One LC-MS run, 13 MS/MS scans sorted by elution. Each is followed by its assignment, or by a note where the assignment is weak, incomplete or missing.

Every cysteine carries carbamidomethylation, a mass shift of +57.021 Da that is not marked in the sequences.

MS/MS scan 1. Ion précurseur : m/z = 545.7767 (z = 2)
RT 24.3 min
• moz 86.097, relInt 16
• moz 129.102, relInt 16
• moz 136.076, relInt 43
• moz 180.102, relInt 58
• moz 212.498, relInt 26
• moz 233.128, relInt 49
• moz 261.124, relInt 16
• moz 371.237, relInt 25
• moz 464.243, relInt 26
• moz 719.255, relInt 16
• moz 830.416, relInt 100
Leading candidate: YPPEEVQTK (90%)
Molecular formula: C49H75N11O17 | Precursor neutral mass: 1089.539 Da | Order not fixed by the main ion series: P3-K9
Fragment ions: 129.10 (y_1-H2O), 136.08 (Imm-Y), 233.13 (a_2), 261.12 (b_2), 464.24 (y_8^2+), 830.42 (y_7)

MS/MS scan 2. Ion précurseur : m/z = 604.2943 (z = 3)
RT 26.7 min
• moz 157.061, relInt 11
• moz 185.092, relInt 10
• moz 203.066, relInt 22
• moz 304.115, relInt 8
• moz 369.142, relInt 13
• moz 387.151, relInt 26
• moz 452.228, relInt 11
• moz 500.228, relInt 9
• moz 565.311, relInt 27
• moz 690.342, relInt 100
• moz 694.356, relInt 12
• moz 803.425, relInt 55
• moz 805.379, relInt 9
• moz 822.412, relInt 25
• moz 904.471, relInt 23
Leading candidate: FVALGDSLTEGLCDASR (50%)
Precursor neutral mass: 1809.861 Da
Fragment ions: 203.07 (internal DS), 690.34 (b_7), 803.43 (b_8), 904.47 (b_9)
Apparently also in the isolation window: SHHEVGTGGQQEINYR/3 at m/z 604.62, with 452.23 (y_3), 565.31 (y_4), 694.36 (y_5), 822.41 (y_6)

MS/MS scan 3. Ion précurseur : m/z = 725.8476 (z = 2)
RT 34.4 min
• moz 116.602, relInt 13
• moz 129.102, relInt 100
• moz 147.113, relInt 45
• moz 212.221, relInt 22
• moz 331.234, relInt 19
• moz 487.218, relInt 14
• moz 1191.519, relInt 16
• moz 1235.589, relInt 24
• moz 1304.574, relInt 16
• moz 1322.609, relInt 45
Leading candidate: KSEDDSESIEALK (90%)
Molecular formula: C59H99N15O27 | Precursor neutral mass: 1449.681 Da | Order not fixed by the main ion series: S2-E10
Fragment ions: 129.10 (y_1-H2O), 147.11 (y_1), 331.23 (y_3), 487.22 (b_9-H2O^2+), 1191.52 (b_11), 1304.57 (b_12), 1322.61 (y_12)

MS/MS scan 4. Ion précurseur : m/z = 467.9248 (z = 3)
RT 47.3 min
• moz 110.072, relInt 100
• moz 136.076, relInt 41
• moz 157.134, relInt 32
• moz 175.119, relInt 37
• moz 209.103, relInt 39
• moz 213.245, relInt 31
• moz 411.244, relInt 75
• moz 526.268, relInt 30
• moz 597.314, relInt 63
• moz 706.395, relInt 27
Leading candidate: ALLHAAEVADHVR (90%)
Molecular formula: C61H100N20O18 | Precursor neutral mass: 1400.753 Da | Order not fixed by the main ion series: A1-E7, H11-V12
Fragment ions: 110.07 (Imm-H), 157.13 (a_2), 175.12 (y_1), 209.10 (internal HA), 411.24 (y_3), 526.27 (y_4), 597.31 (y_5), 706.40 (b_7)

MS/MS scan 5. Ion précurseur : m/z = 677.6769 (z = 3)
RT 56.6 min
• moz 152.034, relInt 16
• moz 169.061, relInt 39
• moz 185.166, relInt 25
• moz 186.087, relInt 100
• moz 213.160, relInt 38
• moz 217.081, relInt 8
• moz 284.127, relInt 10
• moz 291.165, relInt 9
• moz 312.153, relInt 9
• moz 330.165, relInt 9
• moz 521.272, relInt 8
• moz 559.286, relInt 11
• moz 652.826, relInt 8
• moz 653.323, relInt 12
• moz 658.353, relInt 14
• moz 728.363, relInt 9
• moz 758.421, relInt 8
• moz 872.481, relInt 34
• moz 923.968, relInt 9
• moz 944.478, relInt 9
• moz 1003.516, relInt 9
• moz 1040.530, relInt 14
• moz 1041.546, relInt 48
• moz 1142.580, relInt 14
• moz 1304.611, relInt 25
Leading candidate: GQVDTLLGEDFKTQHASGK (90%)
Molecular formula: C87H139N25O31 | Precursor neutral mass: 2030.009 Da | Order not fixed by the main ion series: G1-Q2, V3-L7, G8-D10, F11-K12, T13-A16, S17-K19
Fragment ions: 169.06 (b_2-NH3), 186.09 (b_2), 217.08 (internal DT), 291.17 (y_3), 312.15 (internal DTL-H2O), 330.17 (internal DTL), 728.36 (y_7), 1003.52 (y_9), 1304.61 (y_12)

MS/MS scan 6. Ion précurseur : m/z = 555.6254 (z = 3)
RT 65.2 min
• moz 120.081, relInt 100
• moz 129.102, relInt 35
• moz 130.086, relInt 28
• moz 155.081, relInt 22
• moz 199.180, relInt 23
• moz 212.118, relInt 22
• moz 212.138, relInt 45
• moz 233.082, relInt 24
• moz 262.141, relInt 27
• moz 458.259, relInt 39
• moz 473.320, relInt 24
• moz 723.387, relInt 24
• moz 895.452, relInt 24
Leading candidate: LPGGEFIEVHQPVDK (60%)
Precursor neutral mass: 1663.854 Da
Fragment ions: 120.08 (Imm-F), 129.10 (y_1-H2O), 130.09 (y_1-NH3), 155.08 (internal PG), 262.14 (y_2), 458.26 (y_4), 723.39 (y_6)

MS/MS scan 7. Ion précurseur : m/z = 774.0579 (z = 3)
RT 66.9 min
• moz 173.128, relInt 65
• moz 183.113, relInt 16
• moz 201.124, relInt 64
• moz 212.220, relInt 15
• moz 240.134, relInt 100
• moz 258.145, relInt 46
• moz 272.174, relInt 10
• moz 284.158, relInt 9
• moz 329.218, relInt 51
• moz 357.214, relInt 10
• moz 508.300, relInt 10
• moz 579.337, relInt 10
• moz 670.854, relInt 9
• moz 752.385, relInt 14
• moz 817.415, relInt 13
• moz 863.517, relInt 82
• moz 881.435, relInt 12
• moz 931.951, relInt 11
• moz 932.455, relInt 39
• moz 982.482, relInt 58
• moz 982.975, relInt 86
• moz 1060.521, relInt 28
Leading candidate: VTGVTTEEYFGSADAPVAPRPR (90%)
Molecular formula: C102H158N28O34 | Precursor neutral mass: 2319.152 Da | Order not fixed by the main ion series: V1-T2, F10-D14, A15-R20, P21-R22
Fragment ions: 173.13 (a_2), 183.11 (b_2-H2O), 201.12 (b_2), 240.13 (b_3-H2O), 258.15 (b_3), 272.17 (y_2), 329.22 (a_4), 357.21 (b_4), 508.30 (y_4-NH3), 579.34 (y_5-NH3), 670.85 (y_13^2+), 752.39 (y_14^2+), 863.52 (y_8), 881.44 (y_16^2+), 931.95 (y_17^2+), 982.48 (y_18^2+), 1060.52 (y_20^2+)

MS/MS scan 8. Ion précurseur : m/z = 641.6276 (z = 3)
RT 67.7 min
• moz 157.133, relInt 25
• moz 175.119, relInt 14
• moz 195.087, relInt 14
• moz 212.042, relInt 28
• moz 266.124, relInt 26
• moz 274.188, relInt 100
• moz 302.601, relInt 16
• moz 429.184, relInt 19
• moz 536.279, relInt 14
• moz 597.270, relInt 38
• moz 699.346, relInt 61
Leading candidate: GHAYPAPDGSGDVYFDVR (90%)
Molecular formula: C86H119N23O28 | Precursor neutral mass: 1921.861 Da | Order not fixed by the main ion series: G1-H2, P5-A6, P7-V13, F15-D16
Fragment ions: 175.12 (y_1), 195.09 (b_2), 266.12 (b_3), 274.19 (y_2), 429.18 (b_4), 536.28 (y_4), 597.27 (b_6), 699.35 (y_5)

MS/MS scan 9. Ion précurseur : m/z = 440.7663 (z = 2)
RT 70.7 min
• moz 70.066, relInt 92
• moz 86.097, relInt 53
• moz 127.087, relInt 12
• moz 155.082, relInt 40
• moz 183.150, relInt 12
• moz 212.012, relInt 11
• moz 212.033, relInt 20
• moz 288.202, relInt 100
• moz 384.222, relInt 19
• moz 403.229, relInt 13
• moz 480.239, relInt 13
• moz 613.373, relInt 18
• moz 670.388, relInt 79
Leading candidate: LPGPLDLR (99%)
Molecular formula: C40H69N11O11 | Precursor neutral mass: 879.518 Da | Order not fixed by the main ion series: G3-L5, L7-R8
Fragment ions: 70.07 (Imm-P), 86.10 (Imm-L/I), 127.09 (internal PG-CO), 155.08 (internal PG), 183.15 (a_2), 288.20 (y_2), 384.22 (y_7^2+), 403.23 (y_3), 670.39 (y_6)

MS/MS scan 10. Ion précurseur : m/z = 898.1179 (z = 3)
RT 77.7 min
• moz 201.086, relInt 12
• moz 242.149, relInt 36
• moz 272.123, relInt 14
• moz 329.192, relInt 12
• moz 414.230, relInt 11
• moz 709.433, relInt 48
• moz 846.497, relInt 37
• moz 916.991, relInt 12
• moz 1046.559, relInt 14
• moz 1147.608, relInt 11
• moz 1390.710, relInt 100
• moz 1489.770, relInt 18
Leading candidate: GIAEACSATGTALVGGETAEHPGLLGPR (90%)
Molecular formula: C113H186N34O40S | Precursor neutral mass: 2691.332 Da | Order not fixed by the main ion series: G1-A3, E4-L13, G15-E17, A19-E20, P22-L25, G26-R28
Fragment ions: 201.09 (internal AE), 242.15 (b_3), 272.12 (internal AEA), 329.19 (y_3), 709.43 (y_7), 846.50 (y_8), 1046.56 (y_10), 1147.61 (y_11), 1390.71 (y_14), 1489.77 (y_15)

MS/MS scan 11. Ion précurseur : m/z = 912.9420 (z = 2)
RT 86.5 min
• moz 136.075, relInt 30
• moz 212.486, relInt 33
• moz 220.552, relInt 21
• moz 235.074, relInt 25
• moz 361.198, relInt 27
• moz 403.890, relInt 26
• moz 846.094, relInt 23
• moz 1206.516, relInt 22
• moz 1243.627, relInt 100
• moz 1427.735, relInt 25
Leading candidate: M[Oxidation]SYALGDEQLLEGVQR (60%)
Precursor neutral mass: 1823.869 Da
Fragment ions: 136.08 (Imm-Y), 235.07 (b_2), 1243.63 (y_11), 1427.74 (y_13)

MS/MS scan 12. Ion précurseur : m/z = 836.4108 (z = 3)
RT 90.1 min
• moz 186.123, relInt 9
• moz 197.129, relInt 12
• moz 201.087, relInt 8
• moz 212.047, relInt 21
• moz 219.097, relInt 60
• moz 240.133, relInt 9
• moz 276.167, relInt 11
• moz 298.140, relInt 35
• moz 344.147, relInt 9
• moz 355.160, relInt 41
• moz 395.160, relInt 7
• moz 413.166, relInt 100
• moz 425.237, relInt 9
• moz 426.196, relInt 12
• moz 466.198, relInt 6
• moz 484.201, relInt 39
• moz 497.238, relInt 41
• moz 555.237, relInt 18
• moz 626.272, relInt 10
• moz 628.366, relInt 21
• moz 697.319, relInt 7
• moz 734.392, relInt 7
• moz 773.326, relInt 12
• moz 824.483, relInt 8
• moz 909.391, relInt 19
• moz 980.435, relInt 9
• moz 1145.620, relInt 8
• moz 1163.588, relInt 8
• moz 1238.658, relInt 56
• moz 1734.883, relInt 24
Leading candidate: GKLSLEPVLDDAPAADAAPAEDAAAE (60%)
Precursor neutral mass: 2506.211 Da
Fragment ions: 186.12 (b_2), 201.09 (y_2-H2O), 219.10 (y_2), 240.13 (internal APA), 298.14 (internal PAE), 355.16 (internal DAPA), 413.17 (internal PAED), 425.24 (internal PVLD), 426.20 (internal PAADA), 484.20 (internal PAEDA), 555.24 (internal PAEDAA), 628.37 (b_6), 773.33 (y_8), 824.48 (b_8), 1238.66 (b_12), 1734.88 (b_18)

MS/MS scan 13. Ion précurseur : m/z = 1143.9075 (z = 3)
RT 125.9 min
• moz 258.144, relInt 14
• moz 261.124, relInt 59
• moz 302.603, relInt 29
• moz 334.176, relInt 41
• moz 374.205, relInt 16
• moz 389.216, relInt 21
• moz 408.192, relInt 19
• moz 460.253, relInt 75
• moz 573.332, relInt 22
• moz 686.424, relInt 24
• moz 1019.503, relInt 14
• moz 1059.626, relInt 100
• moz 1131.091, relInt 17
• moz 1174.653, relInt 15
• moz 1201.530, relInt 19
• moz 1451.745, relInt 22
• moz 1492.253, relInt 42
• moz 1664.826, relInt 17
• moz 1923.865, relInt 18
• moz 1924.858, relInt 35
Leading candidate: GYINPYFVTDPERQEAVFEDPYILIANQK (45%); or GYLNPYFVTDPERQEAVFEDPYILIANQK (45%)
Mass alone cannot separate the I and L versions.
Precursor neutral mass: 3428.701 Da
Fragment ions (top candidate): 258.14 (y_2-NH3), 261.12 (internal PY), 334.18 (b_3), 389.22 (y_3), 408.19 (internal PYF), 460.25 (y_4), 573.33 (y_5), 686.42 (y_6), 1059.63 (y_9), 1174.65 (y_10)

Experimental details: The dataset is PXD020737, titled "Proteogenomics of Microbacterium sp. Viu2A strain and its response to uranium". Organism of origin: Microbacterium sp. Proteins separated briefly by SDS-PAGE, excised as polyacrylamide bands, trypsin-digested; peptides analysed by nanoLC-MS/MS on a Q Exactive HF with a 180-min gradient. Cleavage enzyme: trypsin. Mass spectrometer: Q Exactive HF.